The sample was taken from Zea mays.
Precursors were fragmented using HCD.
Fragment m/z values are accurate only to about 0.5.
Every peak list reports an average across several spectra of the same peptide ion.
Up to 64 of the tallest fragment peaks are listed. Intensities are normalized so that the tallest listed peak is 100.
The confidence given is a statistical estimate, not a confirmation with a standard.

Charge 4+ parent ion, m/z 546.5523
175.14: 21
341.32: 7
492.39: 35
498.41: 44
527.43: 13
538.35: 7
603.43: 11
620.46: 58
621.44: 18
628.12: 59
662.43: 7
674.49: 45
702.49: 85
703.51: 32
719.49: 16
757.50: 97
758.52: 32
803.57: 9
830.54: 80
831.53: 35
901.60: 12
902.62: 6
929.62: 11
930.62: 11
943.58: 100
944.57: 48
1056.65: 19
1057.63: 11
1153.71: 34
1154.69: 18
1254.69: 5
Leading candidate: RVLEGFQVTPIWHQGFIR
Match confidence: high, 99%
PTMs: none | Elemental formula: C103H155N29O24 | Calculated monoisotopic mass: 2182.1800 Da | Bond coverage: 11 of 17 | Residues the ladder does not order: R1-E4, G5-F6, G15-I17
Matched peaks:
175.14: y1
341.32: a3
492.39: y4
498.41: b4
527.43: a5
538.35: b5-NH3
603.43: y5-NH3
620.46: y5
621.44: y5 iso1
628.12: y10²⁺
674.49: a6
702.49: b6
703.51: b6 iso1
757.50: y6
758.52: y6 iso1
830.54: b7
831.53: b7 iso1
901.60: a8
929.62: b8
943.58: y7
944.57: y7 iso1
1056.65: y8
1057.63: y8 iso1
1153.71: y9
1154.69: y9 iso1
1254.69: y10